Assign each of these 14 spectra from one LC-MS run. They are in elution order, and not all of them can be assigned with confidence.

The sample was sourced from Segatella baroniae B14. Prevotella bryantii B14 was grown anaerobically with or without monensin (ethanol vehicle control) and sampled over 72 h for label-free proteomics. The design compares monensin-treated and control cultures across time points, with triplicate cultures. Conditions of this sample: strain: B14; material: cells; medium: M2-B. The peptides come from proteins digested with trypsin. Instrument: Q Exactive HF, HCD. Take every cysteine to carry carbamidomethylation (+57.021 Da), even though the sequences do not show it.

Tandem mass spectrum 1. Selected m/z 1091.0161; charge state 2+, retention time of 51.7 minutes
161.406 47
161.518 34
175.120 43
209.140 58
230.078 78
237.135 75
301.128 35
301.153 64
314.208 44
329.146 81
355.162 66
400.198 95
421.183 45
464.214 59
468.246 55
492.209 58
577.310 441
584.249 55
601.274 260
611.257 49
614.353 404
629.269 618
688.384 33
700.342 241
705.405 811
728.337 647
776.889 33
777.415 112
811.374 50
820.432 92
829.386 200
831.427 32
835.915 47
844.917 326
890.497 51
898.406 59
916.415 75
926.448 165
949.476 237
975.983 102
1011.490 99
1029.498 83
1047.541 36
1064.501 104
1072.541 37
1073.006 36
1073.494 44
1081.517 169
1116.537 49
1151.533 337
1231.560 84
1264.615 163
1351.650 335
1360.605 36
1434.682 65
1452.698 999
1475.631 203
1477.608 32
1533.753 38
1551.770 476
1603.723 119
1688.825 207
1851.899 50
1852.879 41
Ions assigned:
y1 +R: 175.12
y5: 577.31
y6 +K: 705.41
y7 +D: 820.43
y8 +E: 949.48
y9 +D: 1064.50
y10 +S: 1151.53
y11 +L: 1264.62
y12 +S: 1351.65
y13 +T: 1452.70
y14 +V: 1551.77
y15 +H: 1688.83
y15²⁺: 844.92
y16 +Y: 1851.90
y16²⁺: 926.45
y17²⁺ +V: 975.98
b3 +GGD: 230.08
b4 +V: 329.15
b5 +Y: 492.21
b6 +H: 629.27
b7 +V: 728.34
b8 +T: 829.39
b9 +S: 916.42
b10 +L: 1029.50
b11 +S: 1116.54
b12 +D: 1231.56
b13 +E: 1360.61
b14 +D: 1475.63
b15 +K: 1603.72
y6-NH3: 688.38
y13-H2O: 1434.68
y14-H2O: 1533.75
y15-H2O²⁺: 835.92
b6-H2O: 611.26
b8-H2O: 811.37
b9-H2O: 898.41
b10-H2O: 1011.49
a4: 301.15
a5: 464.21
a6: 601.27
a7: 700.34
precursor-H2O²⁺: 1081.52
int HV-CO: 209.14
int HV: 237.14
int YH: 301.13
int VYH: 400.20
Assignment: GGDVYHVTSLSDEDKPGTFR at M+1 [confident]
Mods: none

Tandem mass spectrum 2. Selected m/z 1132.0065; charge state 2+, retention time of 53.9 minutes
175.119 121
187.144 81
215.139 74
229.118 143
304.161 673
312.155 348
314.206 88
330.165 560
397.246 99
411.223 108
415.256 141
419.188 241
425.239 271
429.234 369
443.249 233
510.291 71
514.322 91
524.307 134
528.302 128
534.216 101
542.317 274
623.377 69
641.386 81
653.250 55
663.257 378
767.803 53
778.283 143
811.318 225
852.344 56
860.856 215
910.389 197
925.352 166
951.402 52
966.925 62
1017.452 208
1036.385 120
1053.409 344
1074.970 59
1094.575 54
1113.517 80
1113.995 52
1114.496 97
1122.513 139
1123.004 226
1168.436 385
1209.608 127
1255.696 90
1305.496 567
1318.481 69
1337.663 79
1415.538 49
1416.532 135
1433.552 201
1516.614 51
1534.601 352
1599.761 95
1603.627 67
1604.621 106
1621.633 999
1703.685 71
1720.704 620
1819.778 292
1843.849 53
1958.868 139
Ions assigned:
y1 +R: 175.12
y2 +E: 304.16
y3 +D: 419.19
y4 +D: 534.22
y5 +E: 663.26
y6 +D: 778.28
y7 +F: 925.35
y8 +Q: 1053.41
y9 +D: 1168.44
y10 +H: 1305.50
y10²⁺: 653.25
y11 +Q: 1433.55
y12 +T: 1534.60
y12²⁺: 767.80
y13 +S: 1621.63
y13²⁺: 811.32
y14 +V: 1720.70
y14²⁺: 860.86
y15 +V: 1819.78
y15²⁺: 910.39
y16²⁺ +I: 966.93
y17²⁺ +T: 1017.45
y18²⁺ +D: 1074.97
b2 +ID: 229.12
b3 +T: 330.17
b4 +I: 443.25
b5 +V: 542.32
b6 +V: 641.39
b10: 1094.58
b11 +D: 1209.61
b12 +Q: 1337.66
b14 +FD: 1599.76
b17 +EDD: 1958.87
y8-NH3: 1036.39
y11-H2O: 1415.54
y11-NH3: 1416.53
y13-H2O: 1603.63
y14-NH3: 1703.69
y14-NH3²⁺: 852.34
b3-H2O: 312.16
b4-H2O: 425.24
b5-H2O: 524.31
b6-H2O: 623.38
a4: 415.26
a5: 514.32
precursor-H2O²⁺: 1122.51
precursor-NH3²⁺: 1123.00
int TI-CO: 187.14
int TI: 215.14
int TIV: 314.21
int DTIV: 429.23
y13-H2O M+1: 1604.62
Assignment: IDTIVVSTQHDQFDEDDER at M+1 [confident]
Mods: none

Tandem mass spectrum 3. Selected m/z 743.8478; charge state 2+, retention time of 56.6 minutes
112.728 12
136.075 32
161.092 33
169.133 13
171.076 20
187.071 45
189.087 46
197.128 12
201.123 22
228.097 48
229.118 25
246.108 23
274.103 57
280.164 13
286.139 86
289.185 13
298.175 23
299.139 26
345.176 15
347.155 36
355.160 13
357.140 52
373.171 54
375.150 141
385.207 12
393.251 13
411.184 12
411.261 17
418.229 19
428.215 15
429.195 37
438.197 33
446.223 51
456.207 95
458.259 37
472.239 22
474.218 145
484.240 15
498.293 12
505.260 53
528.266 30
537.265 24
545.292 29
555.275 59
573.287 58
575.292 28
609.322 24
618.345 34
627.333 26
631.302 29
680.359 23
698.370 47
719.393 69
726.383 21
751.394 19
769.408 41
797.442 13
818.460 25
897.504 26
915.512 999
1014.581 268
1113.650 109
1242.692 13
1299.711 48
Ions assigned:
y10-NH3²⁺: 528.27
a2: 299.14
imm(Y): 136.08
Assignment: YYSGTAVYATDFK at M+1 [possible]

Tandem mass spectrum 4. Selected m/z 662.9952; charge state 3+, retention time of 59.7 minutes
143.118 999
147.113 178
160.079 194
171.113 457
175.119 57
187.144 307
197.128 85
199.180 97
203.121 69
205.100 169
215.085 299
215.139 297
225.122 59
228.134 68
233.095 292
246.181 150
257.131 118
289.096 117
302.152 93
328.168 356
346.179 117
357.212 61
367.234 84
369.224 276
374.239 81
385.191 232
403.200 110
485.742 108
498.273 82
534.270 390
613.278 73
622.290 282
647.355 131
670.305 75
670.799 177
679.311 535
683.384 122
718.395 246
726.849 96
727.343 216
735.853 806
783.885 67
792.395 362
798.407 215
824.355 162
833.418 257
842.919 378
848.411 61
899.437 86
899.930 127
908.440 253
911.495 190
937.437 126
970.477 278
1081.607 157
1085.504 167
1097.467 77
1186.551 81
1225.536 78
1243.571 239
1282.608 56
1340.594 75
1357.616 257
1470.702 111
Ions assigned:
y1 +K: 147.11
y2 +V: 246.18
y3 +Q: 374.24
y4 +C: 534.27
y5 +I: 647.36
y6 +A: 718.40
y7 +D: 833.42
y8 +H: 970.48
y8²⁺: 485.74
y9 +D: 1085.50
y10 +T: 1186.55
y11 +G: 1243.57
y11²⁺: 622.29
y12 +N: 1357.62
y12²⁺: 679.31
y13 +L: 1470.70
y13²⁺: 735.85
y14²⁺ +I: 792.40
y15²⁺ +T: 842.92
y16²⁺ +M: 908.44
b2 +AV: 171.11
b3 +M: 302.15
b4 +T: 403.20
y3-NH3: 357.21
y11-H2O²⁺: 613.28
y12-NH3: 1340.59
y12-H2O²⁺: 670.31
y12-NH3²⁺: 670.80
y13-NH3²⁺: 727.34
y14-NH3²⁺: 783.89
y16-H2O²⁺: 899.44
y16-NH3²⁺: 899.93
b4-H2O: 385.19
b5-H2O: 498.27
a2: 143.12
int TI-CO: 187.14
int TI-H2O: 197.13
int MT-CO: 205.10
int MT-H2O: 215.09
int TI: 215.14
int LN: 228.13
int MT: 233.10
int CQ: 289.10
int MTI-H2O: 328.17
int MTI: 346.18
Assignment: AVMTILNGTDHDAICQVK at M+1 [confident]
Mods: only the fixed ones

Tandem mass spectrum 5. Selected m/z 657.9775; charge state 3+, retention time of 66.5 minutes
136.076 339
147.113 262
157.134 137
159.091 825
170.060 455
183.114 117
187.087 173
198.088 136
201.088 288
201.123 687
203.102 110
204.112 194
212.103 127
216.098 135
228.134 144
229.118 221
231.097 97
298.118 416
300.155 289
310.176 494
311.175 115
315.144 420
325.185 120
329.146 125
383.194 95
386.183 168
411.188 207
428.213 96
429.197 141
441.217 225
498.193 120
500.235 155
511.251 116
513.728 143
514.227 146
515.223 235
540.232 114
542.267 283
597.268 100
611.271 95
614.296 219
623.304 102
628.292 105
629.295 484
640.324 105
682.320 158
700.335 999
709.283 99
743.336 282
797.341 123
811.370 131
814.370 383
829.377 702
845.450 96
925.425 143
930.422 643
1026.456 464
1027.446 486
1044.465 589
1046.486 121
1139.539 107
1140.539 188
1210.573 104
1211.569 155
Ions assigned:
y1 +K: 147.11
y2 +Y: 310.18
y3 +M: 441.22
y4 +T: 542.27
y5 +S: 629.30
y6 +A: 700.34
y7 +E: 829.38
y8 +T: 930.42
y9 +N: 1044.47
b2 +WQ: 315.14
b3 +A: 386.18
b4 +E: 515.22
b5 +V: 614.30
b6 +E: 743.34
b7 +A: 814.37
y6-H2O: 682.32
y7-H2O: 811.37
y9-H2O: 1026.46
y9-NH3: 1027.45
y9-H2O²⁺: 513.73
y9-NH3²⁺: 514.23
y10-H2O: 1139.54
y11-H2O: 1210.57
y11-NH3: 1211.57
b2-NH3: 298.12
b4-NH3: 498.19
b5-NH3: 597.27
b7-NH3: 797.34
int NT-H2O: 198.09
int AE: 201.09
int EV-CO: 201.12
int TE-CO: 203.10
int NT: 216.10
int LN: 228.13
int EV: 229.12
int TE: 231.10
int AEV: 300.16
int QAE: 329.15
int QAEV: 428.21
int AEVE: 429.20
imm(Y): 136.08
imm(W): 159.09
y10-H2O M+1: 1140.54
Assignment: WQAEVEALNTEASTMYK at M+1 [confident]
Mods: none

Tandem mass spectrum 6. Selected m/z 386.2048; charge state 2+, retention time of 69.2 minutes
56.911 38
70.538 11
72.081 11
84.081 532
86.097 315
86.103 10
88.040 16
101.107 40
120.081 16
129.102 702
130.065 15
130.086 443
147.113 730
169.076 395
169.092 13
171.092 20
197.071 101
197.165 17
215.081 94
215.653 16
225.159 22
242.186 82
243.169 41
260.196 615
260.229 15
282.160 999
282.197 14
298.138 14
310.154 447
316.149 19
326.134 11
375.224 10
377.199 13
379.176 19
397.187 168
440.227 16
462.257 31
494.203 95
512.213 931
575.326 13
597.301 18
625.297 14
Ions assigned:
y1 +K: 147.11
y2 +L: 260.20
y3 +N[Deamidated]: 375.22
b4: 397.19
b5 +N[Deamidated]: 512.21
b6 +L: 625.30
y1-H2O: 129.10
y1-NH3: 130.09
y2-H2O: 242.19
y2-NH3: 243.17
b4-H2O: 379.18
b5-H2O: 494.20
a6: 597.30
precursor-H2O²⁺: 377.20
imm(K-NH3): 84.08
imm(L/I): 86.10
imm(K): 101.11
Assignment: NANPN[Deamidated]LK [likely]

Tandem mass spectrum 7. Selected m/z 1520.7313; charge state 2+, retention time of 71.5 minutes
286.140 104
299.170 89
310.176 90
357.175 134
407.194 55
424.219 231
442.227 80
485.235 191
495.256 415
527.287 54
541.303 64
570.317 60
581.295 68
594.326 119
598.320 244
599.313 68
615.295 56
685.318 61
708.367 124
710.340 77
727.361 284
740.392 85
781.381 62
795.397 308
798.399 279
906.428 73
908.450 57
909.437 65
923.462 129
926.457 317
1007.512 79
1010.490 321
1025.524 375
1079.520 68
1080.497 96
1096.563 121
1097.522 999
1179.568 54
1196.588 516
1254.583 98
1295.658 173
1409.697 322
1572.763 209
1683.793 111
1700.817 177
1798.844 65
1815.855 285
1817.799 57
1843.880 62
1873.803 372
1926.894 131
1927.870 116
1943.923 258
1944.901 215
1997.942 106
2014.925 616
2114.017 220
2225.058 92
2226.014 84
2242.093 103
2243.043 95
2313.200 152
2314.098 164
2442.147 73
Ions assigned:
y2 +YK: 310.18
y3 +N: 424.22
y4 +A: 495.26
y5 +V: 594.33
y6 +N: 708.37
y7 +S: 795.40
y8 +Q: 923.46
y9 +S: 1010.49
y10 +S: 1097.52
y11 +V: 1196.59
y12 +V: 1295.66
y13 +N: 1409.70
y14 +Y: 1572.76
y15 +Q: 1700.82
y16 +D: 1815.86
y17 +Q: 1943.92
y19 +VA: 2114.02
y22 +EAQ: 2442.15
b3 +ADV: 286.14
b4 +A: 357.18
b5 +Q: 485.24
b6 +L: 598.32
b7 +E: 727.36
b8 +A: 798.40
b9 +Q: 926.46
b10 +V: 1025.52
b11 +A: 1096.56
b17: 1843.88
y3-NH3: 407.19
y8-NH3: 906.43
y10-NH3: 1080.50
y11-NH3: 1179.57
y15-NH3: 1683.79
y17-NH3: 1926.89
y20-NH3: 2225.06
b6-NH3: 581.30
b7-NH3: 710.34
b9-H2O: 908.45
b9-NH3: 909.44
b10-H2O: 1007.51
b22-H2O: 2314.10
int VAQ: 299.17
int AQLE: 442.23
Assignment: ADVAQLEAQVAQDQYNVVSSQSNVANYK at M+1 [confident]
Mods: none

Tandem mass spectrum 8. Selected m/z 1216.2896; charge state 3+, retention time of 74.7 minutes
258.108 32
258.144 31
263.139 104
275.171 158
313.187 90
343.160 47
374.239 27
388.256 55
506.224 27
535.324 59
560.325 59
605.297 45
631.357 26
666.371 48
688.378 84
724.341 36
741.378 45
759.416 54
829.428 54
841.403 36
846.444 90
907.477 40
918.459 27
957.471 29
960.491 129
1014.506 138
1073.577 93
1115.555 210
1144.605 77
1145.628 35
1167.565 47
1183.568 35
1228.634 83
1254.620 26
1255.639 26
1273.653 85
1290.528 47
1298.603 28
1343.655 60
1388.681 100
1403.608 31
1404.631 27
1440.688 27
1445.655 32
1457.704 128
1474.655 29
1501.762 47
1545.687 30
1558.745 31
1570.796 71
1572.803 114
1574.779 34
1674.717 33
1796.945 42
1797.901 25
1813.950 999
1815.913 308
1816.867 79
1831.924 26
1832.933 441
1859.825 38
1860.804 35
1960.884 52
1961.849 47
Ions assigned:
y2 +QK: 275.17
y3 +V: 374.24
y4 +W: 560.33
y5 +A: 631.36
y6 +G: 688.38
y7 +A: 759.42
y8 +S: 846.44
y9 +N: 960.49
y10 +L: 1073.58
y11 +A: 1144.61
y12 +E: 1273.65
y13 +D: 1388.68
y14 +L: 1501.76
y15 +A: 1572.80
y17 +IQ: 1813.95
y17²⁺: 907.48
y2-NH3: 258.14
y8-NH3: 829.43
y12-H2O: 1255.64
int IQA: 313.19
Assignment: AFIDAPGDAQVKTCIDKIQALDEALNSAGAWVQK at M+3 [probable]
Mods: only the fixed ones

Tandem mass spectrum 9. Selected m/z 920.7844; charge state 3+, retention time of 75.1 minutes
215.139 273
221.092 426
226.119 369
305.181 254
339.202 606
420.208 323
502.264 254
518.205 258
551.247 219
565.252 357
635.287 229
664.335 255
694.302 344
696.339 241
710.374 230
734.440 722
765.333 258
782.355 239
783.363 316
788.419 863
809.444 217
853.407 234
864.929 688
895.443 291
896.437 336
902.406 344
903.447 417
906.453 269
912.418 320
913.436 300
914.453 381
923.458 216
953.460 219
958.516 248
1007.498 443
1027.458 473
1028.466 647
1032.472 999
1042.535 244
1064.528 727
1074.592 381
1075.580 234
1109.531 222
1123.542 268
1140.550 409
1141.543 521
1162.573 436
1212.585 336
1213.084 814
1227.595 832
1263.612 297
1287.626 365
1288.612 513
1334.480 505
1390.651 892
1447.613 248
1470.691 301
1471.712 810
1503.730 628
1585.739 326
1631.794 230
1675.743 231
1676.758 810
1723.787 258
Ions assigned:
y8: 1032.47
b7: 710.37
b8 +V: 809.44
y14-NH3: 1585.74
b9-NH3: 906.45
b11-NH3: 1140.55
precursor-H2O³⁺: 914.45
Assignment: SPNGQIIVNFSLTGNGQPTYEMTYK at M+1 [possible]; or SPNGQIIVNFSLTGN[Deamidated]GQPTYEMTYK [unlikely]
Deamidation and a 13C precursor both add about 1 Da.

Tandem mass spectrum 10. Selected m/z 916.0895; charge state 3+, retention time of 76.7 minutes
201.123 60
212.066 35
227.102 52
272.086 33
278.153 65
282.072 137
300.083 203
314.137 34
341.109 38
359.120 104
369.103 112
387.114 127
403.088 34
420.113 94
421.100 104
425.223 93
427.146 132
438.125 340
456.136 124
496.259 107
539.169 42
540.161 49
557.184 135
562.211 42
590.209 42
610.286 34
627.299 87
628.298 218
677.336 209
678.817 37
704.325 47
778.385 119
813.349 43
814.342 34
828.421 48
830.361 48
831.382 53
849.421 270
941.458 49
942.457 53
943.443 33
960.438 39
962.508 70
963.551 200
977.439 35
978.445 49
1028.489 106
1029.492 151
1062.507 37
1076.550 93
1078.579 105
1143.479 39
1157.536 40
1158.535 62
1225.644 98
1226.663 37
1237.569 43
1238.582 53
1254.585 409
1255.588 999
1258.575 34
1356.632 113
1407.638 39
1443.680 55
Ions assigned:
y5: 677.34
y6 +T: 778.39
y7 +A: 849.42
y8 +I: 962.51
y9 +N: 1076.55
b8: 960.44
a2: 201.12
Assignment: DIFNNNELTFESNMNIATPQNYR at M+1 [likely]

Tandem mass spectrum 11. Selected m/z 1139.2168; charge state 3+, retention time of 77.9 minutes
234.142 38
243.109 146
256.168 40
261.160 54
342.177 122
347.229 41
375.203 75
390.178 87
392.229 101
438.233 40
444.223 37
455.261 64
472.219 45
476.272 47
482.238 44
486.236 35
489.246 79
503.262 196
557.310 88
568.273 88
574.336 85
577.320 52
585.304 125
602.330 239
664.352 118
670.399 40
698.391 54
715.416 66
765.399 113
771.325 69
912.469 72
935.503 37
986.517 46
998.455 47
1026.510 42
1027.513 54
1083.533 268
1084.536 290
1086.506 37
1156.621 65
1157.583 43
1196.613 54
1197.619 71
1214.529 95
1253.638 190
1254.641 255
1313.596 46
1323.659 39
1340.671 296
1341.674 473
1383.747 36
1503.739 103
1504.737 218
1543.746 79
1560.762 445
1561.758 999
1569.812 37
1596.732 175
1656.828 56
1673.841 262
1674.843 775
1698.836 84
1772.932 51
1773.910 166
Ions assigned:
y4: 482.24
y7 +SSD: 771.33
y10 +GAV: 998.46
y12 +ES: 1214.53
y13 +V: 1313.60
y15 +PW: 1596.73
b3 +AAL: 256.17
Assignment: AALLPSLSASTSQNVNYTPWVESGAVSSDGYSR at M+1 [unlikely]; or AALLPSLSASTSQNVN[Deamidated]YTPWVESGAVSSDGYSR [unlikely]; or AALLPSLSASTSQN[Deamidated]VNYTPWVESGAVSSDGYSR [unlikely]
Deamidation and a 13C precursor both add about 1 Da.

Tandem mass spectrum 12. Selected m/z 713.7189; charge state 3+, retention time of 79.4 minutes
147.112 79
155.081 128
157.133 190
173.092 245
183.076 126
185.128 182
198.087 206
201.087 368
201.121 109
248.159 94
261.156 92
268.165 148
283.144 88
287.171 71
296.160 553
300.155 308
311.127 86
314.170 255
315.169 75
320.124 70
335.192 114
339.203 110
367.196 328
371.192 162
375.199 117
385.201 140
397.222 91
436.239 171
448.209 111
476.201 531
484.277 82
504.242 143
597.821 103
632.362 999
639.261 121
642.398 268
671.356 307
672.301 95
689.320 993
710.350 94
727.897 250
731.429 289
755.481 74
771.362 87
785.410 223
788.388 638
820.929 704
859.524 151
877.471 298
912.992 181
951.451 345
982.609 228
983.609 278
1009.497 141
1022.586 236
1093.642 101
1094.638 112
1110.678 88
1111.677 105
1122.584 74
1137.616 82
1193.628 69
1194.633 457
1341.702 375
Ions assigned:
y1 +K: 147.11
y2 +T: 248.16
y3 +S: 335.19
y4 +T: 436.24
y6 +PV: 632.36
y7 +V: 731.43
y8 +K: 859.52
y9 +Y: 1022.59
y10 +D: 1137.62
y11 +G: 1194.63
y11²⁺: 597.82
y12 +F: 1341.70
y12²⁺: 671.36
y13²⁺ +I: 727.90
y14²⁺ +D: 785.41
y15²⁺ +A: 820.93
y16²⁺ +I: 877.47
y17²⁺ +A: 912.99
b2 +EA: 201.09
b3 +L: 314.17
b2-H2O: 183.08
b3-H2O: 296.16
b4-H2O: 367.20
a2: 173.09
int AL-CO: 157.13
int AL: 185.13
int VT: 201.12
int IAD: 300.16
int FGD: 320.12
int AIAD: 371.19
Assignment: EALAIADIFGDYKVPVTSTK at M+1 [confident]
Mods: none

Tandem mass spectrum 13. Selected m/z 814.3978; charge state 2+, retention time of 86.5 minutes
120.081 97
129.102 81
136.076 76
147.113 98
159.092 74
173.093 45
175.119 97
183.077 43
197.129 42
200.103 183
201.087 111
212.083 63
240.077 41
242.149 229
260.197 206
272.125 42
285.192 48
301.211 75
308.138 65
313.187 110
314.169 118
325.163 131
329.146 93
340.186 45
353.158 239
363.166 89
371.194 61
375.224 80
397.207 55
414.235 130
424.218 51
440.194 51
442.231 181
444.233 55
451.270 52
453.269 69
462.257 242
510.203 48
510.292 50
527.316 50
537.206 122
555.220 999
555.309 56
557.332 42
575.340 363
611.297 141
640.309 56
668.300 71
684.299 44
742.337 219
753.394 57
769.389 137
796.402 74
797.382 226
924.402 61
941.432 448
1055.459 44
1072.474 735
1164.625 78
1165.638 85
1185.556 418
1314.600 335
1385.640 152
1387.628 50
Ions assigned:
y1 +R: 175.12
y3 +YL: 451.27
y4 +C: 611.30
y5 +M: 742.34
y7 +QA: 941.43
y8 +M: 1072.47
y9 +I: 1185.56
y10 +E: 1314.60
y11 +A: 1385.64
b3 +AGI: 242.15
b4 +A: 313.19
b5 +E: 442.23
b6 +I: 555.31
y7-NH3: 924.40
b5-H2O: 424.22
b8-H2O: 796.40
b8-NH3: 797.38
a4: 285.19
a5: 414.24
a6: 527.32
int AE-CO: 173.09
int AE-H2O: 183.08
int QA: 200.10
int AE: 201.09
int IAE: 314.17
int GIAE: 371.19
imm(Y): 136.08
Assignment: AGIAEIMQAMCYLR at M+1 [confident]
Mods: only the fixed ones

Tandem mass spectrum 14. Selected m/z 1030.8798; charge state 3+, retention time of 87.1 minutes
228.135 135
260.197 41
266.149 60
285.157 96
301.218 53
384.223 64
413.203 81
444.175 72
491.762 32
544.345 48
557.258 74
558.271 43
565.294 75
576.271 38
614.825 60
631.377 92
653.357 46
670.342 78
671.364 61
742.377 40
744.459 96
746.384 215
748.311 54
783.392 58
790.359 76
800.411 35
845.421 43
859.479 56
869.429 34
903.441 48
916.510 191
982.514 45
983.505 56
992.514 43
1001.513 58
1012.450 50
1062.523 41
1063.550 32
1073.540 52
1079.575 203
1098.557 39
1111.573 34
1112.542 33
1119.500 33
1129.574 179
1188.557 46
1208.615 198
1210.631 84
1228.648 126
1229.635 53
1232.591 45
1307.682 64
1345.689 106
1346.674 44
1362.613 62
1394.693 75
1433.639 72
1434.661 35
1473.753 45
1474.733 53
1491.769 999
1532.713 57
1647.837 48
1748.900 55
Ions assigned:
y2 +IK: 260.20
y5 +NGI: 544.35
y6 +S: 631.38
y7 +L: 744.46
y8 +D: 859.48
y9 +G: 916.51
y10 +Y: 1079.58
y11 +E: 1208.62
y12 +V: 1307.68
y14 +PS: 1491.77
y14²⁺: 746.38
y16 +GV: 1647.84
y17 +T: 1748.90
b2 +NL: 228.14
b3 +G: 285.16
b4 +V: 384.22
b7 +SSI: 671.36
b8 +E: 800.41
b11 +SIE: 1129.57
b12 +V: 1228.65
y14-H2O: 1473.75
y14-NH3: 1474.73
b7-H2O: 653.36
b8-NH3: 783.39
b9-H2O: 869.43
b10-H2O: 982.51
b10-NH3: 983.51
b11-H2O: 1111.57
b11-NH3: 1112.54
b12-H2O: 1210.63
int PSVE: 413.20
Assignment: NLGVSSIESIEVITGVPSVEYGDLSNGIIK at M+1 [confident]
Mods: none